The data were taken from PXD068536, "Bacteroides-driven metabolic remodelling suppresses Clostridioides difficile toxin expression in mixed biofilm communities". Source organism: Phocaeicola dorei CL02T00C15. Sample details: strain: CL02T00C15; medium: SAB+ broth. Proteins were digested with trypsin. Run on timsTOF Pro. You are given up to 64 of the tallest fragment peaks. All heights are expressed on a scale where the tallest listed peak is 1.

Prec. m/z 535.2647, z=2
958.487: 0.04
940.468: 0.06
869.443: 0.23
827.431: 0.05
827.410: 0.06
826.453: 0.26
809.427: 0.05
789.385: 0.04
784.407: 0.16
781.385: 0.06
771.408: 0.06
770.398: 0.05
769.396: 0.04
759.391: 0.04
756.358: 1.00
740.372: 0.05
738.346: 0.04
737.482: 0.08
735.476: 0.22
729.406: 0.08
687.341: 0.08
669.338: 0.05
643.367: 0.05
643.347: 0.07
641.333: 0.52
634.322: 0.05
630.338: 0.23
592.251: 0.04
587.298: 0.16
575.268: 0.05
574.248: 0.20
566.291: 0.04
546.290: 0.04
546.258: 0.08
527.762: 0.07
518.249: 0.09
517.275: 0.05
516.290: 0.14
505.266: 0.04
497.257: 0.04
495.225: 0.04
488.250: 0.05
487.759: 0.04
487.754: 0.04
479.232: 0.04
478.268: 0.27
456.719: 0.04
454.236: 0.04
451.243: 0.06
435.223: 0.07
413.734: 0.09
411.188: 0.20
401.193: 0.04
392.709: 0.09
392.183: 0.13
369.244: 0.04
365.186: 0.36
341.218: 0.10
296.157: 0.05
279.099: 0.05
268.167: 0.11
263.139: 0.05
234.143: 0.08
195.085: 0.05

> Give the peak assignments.
234.143 -> y2, 365.186 -> y3, 478.268 -> y4, 641.333 -> y5, 756.358 -> y6, 869.443 -> y7, 435.223 -> y7^2, 940.468 -> y8, 592.251 -> b5, 738.346 -> y6-18, 296.157 -> b3-18, 411.188 -> b4-18, 574.248 -> b5-18, 687.341 -> b6-18, 279.099 -> internal DY, 392.183 -> internal IDY, 495.225 -> internal YLMS, 505.266 -> internal IDYL

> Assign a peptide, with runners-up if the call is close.
EAIDYLMSK (very high, 99%)

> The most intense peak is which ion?
The ion y6 accounts for m/z 756.358: the last 6 residues (DYLMSK), charge 1+.

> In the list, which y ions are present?
y2, y3, y4, y5, y6, y7 and y8.

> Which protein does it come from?
Pyruvate:ferredoxin (Flavodoxin) oxidoreductase (nifJ, A0A4R4GGS2), residues 287 to 295.